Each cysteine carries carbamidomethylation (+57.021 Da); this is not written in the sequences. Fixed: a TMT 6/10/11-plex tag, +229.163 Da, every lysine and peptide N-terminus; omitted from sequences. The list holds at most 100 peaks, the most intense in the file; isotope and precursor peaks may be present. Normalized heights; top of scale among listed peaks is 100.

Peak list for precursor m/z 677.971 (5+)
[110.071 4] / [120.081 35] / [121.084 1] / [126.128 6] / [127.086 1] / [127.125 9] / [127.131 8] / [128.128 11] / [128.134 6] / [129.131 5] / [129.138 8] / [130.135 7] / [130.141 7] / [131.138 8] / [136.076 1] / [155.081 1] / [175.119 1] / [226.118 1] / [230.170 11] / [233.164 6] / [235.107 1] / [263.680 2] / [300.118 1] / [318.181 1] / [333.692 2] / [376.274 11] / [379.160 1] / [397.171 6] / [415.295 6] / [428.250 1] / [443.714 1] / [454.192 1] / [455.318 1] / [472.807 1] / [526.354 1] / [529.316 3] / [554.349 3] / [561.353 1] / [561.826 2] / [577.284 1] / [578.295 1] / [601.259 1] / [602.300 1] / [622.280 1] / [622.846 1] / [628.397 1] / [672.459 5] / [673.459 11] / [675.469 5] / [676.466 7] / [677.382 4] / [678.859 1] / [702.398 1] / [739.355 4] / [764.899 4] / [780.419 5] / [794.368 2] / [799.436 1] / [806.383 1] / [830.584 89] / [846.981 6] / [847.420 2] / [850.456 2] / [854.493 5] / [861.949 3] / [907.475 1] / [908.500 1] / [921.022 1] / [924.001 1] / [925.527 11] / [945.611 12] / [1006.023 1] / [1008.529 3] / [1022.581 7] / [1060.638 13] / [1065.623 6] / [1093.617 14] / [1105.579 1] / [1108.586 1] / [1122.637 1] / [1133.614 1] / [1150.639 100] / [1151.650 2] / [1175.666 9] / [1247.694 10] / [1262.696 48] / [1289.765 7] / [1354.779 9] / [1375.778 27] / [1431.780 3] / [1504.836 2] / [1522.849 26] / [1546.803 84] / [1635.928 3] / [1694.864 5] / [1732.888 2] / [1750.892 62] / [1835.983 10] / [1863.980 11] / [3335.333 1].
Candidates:
1. ERIPEAPAGPPSDFGLFLSDDDPKK (98%)
PTMs: only the fixed ones | Molecular formula: C145[13C]12H244N33[15N]3O46 | Calculated mass: 3384.8174 Da | Matched intensity: 85% | Bond coverage: 19 of 24 | Protein's organism: Homo sapiens
Peak identities: 376.274 = y1, 830.584 = y3, 945.611 = y4, 1060.638 = y5, 1175.666 = y6, 1262.696 = y7, 1375.778 = y8, 1522.849 = y9, 1635.928 = y10, 846.981 = y11^2, 628.397 = b3, 854.493 = b5, 925.527 = b6, 1022.581 = b7, 1093.617 = b8, 1150.639 = b9, 1247.694 = b10, 1431.780 = b12, 1546.803 = b13, 1750.892 = b15, 1863.980 = b16, 1006.023 = b17^2, 622.846 = y7-H2O^2, 1504.836 = y9-H2O, 908.500 = b6-NH3, 1133.614 = b9-NH3, 764.899 = b13-H2O^2, 1732.888 = b15-H2O, 1065.623 = a8, 1122.637 = a9, 1835.983 = a16, 127.086 = internal GP-CO, 155.081 = internal GP, 226.118 = internal PAG, 300.118 = internal PSD, 318.181 = internal FGL, 397.171 = internal PPSD, 455.318 = internal PK, 601.259 = internal PPSDFG, 120.081 = immonium F, 230.170 = tag ion, 126.128 = tag reporter, 127.125 = tag reporter, 127.131 = tag reporter, 128.128 = tag reporter, 128.134 = tag reporter, 129.131 = tag reporter, 129.138 = tag reporter, 130.135 = tag reporter, 130.141 = tag reporter, 131.138 = tag reporter, 121.084 = immonium F iso1, 1151.650 = b9 iso1

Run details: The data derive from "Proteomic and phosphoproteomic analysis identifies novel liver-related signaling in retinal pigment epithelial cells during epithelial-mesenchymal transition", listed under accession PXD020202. Organism(s): Homo sapiens. Sample conditions: strain: hiPSC-derived retinal pigment epithelium (from IMR-90 fibroblast iPSCs); material: cells. Cleaved with trypsin. Instrument of acquisition: Q Exactive. Peaks come from MaxQuant's processed lists, in which most multiply charged fragments are given as 1+.